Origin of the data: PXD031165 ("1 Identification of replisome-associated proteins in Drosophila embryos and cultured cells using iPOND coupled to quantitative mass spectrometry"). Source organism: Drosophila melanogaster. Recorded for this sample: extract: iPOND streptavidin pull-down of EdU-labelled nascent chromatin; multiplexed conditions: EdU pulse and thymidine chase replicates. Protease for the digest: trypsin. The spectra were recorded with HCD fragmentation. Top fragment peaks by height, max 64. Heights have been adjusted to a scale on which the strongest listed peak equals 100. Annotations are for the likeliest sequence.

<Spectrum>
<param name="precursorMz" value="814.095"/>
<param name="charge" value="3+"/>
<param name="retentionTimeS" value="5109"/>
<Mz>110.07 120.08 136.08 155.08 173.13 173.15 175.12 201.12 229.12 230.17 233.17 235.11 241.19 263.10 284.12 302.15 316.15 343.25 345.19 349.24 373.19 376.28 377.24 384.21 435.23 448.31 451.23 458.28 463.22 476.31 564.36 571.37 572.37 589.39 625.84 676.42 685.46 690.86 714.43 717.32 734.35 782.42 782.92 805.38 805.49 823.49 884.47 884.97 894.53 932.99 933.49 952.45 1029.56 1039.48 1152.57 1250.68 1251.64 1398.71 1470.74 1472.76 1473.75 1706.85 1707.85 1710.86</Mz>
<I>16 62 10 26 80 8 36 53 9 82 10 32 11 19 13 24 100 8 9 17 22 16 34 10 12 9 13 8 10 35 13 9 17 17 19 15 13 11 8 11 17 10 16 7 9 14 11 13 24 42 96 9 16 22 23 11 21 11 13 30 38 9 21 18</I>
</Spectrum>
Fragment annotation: 376.28: y1 | 564.36: y3 | 1250.68: y9 | 625.84: y9++ | 782.42: y12++ | 884.47: y14++ | 932.99: y15++ | 201.12: b2 | 316.15: b3 | 463.22: b4 | 1029.56: y7-NH3 | 1473.75: b14-H2O | 173.13: a2 | 435.23: a4 | 302.15: internal PGF | 373.19: internal PGFA | 120.08: F immonium | 230.17: tag ion | 782.92: y12++ M+1 | 884.97: y14++ M+1
Candidate: SLDFLPGFALEGFPNRDSTK(tmt)
Confidence in the match: 90%
Mods: a TMT 6/10/11-plex tag on K20
Matched intensity: 46%
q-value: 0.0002
Residues whose order the peaks leave open: S1-L2, G7-F8, A9-E11, G12-D17, S18-T19